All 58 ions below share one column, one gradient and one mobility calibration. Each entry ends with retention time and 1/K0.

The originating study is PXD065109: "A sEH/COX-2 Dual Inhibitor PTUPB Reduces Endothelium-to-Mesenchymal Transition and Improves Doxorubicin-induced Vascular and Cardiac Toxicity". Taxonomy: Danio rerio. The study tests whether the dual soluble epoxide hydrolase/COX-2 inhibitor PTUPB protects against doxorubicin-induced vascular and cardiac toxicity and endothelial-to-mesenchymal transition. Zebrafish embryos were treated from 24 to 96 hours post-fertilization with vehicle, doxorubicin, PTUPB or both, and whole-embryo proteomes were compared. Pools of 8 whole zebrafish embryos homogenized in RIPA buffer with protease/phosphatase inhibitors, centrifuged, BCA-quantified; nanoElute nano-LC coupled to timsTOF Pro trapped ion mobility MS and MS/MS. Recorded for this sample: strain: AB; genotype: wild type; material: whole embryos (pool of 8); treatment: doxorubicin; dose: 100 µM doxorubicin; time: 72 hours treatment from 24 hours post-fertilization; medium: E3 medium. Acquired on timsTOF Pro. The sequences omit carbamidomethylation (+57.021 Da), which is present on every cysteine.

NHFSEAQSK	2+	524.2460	15.3	0.810
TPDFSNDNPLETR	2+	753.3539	60.0	0.991
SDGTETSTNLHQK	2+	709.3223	17.6	0.969
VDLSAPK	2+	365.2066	24.7	0.712
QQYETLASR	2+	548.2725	24.1	0.839
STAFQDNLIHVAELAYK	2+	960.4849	68.5	1.170
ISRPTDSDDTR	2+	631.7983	18.2	0.899
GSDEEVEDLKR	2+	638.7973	23.0	0.912
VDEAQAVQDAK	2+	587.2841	22.4	0.880
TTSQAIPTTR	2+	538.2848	22.4	0.813
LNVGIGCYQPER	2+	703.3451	64.3	0.937
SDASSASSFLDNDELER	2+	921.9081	60.4	1.062
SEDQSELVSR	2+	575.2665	22.4	0.864
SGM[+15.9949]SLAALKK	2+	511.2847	23.3	0.841
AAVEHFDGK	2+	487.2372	20.5	0.795
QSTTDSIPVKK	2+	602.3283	21.9	0.885
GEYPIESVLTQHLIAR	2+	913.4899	68.6	1.167
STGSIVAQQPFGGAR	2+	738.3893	60.1	0.951
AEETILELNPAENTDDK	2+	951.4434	65.0	1.087
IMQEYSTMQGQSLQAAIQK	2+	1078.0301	61.7	1.186
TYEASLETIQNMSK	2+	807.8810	64.0	0.994
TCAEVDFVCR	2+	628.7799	59.7	0.877
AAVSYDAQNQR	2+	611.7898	21.1	0.869
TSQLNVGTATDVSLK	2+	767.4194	59.1	0.993
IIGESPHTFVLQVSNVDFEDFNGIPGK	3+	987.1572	68.1	1.026
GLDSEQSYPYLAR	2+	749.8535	62.8	0.984
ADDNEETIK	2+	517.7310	18.0	0.795
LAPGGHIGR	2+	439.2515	21.0	0.780
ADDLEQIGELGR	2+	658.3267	63.2	0.915
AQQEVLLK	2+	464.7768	27.6	0.794
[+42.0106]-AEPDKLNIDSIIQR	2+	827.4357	67.1	1.048
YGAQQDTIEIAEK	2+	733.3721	57.7	0.954
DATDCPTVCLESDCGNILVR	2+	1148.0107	61.5	1.177
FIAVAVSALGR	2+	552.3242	67.6	0.855
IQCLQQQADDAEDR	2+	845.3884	54.4	1.015
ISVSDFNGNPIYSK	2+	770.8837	65.0	0.976
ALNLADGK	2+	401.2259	25.1	0.738
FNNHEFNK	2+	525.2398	20.8	0.824
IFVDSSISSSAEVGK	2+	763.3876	63.3	0.991
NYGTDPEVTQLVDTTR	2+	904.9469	61.2	1.060
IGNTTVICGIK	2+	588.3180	64.4	0.898
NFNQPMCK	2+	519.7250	23.6	0.805
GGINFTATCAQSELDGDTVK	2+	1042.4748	62.6	1.166
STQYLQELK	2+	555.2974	60.3	0.862
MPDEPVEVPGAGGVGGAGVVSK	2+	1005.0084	61.1	1.118
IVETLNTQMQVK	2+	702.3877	60.2	0.930
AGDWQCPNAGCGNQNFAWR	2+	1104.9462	64.6	1.146
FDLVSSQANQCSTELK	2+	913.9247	62.6	1.081
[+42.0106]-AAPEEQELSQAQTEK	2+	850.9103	35.0	1.047
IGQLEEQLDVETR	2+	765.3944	63.5	1.014
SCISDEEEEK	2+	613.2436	19.9	0.877
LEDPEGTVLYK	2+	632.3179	61.1	0.886
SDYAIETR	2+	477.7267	24.1	0.796
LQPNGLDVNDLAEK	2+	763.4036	61.1	0.997
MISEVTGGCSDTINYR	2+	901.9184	58.7	1.074
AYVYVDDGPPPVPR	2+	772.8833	64.1	0.989
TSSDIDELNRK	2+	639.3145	23.2	0.913
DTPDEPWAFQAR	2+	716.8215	65.1	0.911